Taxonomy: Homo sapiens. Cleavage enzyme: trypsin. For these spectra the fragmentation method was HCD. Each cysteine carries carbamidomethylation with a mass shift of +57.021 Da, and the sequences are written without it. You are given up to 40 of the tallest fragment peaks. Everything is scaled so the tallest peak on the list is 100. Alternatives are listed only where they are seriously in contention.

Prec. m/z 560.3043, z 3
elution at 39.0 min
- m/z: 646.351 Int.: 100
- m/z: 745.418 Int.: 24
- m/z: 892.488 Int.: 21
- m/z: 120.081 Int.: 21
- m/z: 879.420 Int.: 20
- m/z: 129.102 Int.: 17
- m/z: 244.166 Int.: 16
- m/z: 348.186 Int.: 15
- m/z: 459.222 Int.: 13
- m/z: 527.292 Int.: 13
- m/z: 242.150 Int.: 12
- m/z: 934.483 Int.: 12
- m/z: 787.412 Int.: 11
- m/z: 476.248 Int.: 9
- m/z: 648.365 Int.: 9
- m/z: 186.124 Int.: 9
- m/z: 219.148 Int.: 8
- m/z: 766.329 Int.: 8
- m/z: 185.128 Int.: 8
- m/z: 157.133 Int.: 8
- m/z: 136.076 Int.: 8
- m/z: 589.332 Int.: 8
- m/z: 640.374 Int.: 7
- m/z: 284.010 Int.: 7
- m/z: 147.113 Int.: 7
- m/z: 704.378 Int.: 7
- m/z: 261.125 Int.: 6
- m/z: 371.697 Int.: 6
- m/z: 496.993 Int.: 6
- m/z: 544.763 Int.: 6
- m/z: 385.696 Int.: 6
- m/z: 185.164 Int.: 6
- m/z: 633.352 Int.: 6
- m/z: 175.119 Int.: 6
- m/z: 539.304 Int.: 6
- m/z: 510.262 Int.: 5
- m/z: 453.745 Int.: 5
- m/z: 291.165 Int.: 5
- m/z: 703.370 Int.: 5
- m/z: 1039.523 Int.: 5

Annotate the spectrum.
  120.081 imm(F)
  129.102 y1-H2O
  147.113 y1
  186.124 b2
  242.150 internal-LQ
  261.125 internal-IM(ox)
  291.165 y3
  348.186 y4
  385.696 b7-NH3 2+
  459.222 y5-NH3
  476.248 y5
  510.262 b5-NH3
  527.292 b5
  589.332 y6
  640.374 b6
  646.351 y7
  745.418 y8
  787.412 b7
  892.488 y9
  934.483 b8
  1039.523 y10

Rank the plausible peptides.
GKQNVIM(ox)FVGLQGSGK [0.99]

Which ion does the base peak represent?
The ion y7 accounts for m/z 646.351: the last 7 residues (GLQGSGK), charge 1+.